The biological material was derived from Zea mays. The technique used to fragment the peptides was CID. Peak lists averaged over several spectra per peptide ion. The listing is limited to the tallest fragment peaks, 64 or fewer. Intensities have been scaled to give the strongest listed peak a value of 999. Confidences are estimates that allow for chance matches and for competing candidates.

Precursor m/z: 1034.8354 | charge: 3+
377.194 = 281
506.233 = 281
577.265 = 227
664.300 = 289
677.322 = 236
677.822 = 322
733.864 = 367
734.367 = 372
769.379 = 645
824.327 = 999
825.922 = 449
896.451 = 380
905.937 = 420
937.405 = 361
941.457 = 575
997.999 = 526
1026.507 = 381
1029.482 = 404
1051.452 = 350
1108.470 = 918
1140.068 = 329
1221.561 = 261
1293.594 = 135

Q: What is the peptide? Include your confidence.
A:
* QDLNHSNQFIVGLALC[Carbamidomethyl]ALGNIC[Carbamidomethyl]SAEMAR, probability 99%

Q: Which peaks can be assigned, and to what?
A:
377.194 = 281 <y3>
506.233 = 281 <y4>
577.265 = 227 <y5>
664.300 = 289 <y6>
677.322 = 236 <b12^2+>
677.822 = 322 <b12^2+ 13C>
733.864 = 367 <b13^2+>
734.367 = 372 <b13^2+ 13C>
769.379 = 645 <b14^2+>
824.327 = 999 <y7>
825.922 = 449 <b15^2+>
896.451 = 380 <unknown>
905.937 = 420 <b16^2+>
937.405 = 361 <b8>
941.457 = 575 <b17^2+>
997.999 = 526 <b18^2+>
1026.507 = 381 <b19^2+>
1029.482 = 404 <unknown>
1051.452 = 350 <y9>
1108.470 = 918 <y10>
1140.068 = 329 <b21^2+>
1221.561 = 261 <y11>
1293.594 = 135 <unknown>